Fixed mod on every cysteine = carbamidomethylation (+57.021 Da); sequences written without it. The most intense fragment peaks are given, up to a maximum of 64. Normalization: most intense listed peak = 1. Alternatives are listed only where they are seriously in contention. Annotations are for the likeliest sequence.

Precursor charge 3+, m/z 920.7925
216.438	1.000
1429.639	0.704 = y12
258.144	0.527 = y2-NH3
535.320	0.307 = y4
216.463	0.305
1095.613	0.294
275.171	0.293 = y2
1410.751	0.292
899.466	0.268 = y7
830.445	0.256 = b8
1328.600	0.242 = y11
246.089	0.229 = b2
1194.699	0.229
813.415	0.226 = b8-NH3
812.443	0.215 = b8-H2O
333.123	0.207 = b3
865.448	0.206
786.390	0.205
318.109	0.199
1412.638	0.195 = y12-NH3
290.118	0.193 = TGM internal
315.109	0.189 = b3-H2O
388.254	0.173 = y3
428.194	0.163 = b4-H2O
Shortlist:
1) MNSLLATVITGMVTDENANSYFIQK (highly likely)
Mods: none
Calculated monoisotopic mass: 2759.3510 Da
Precursor error: +1.7 ppm
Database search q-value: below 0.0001
Species: Streptococcus mutans
Measured neutral mass: 2759.356 Da
Residues whose order the peaks leave open: M1-N2, L4-V8, I9-V13, D15-A18, N19-Y21, Q24-K25

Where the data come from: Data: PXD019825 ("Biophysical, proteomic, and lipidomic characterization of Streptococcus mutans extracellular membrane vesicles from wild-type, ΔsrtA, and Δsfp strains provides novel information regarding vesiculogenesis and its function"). Sample species: Streptococcus mutans serotype C. Recorded for this sample: material: cytoplasmic membrane; medium: Terleckyj defined medium; genotype: srtA deletion. Protease used: trypsin. Data acquired on Q Exactive HF.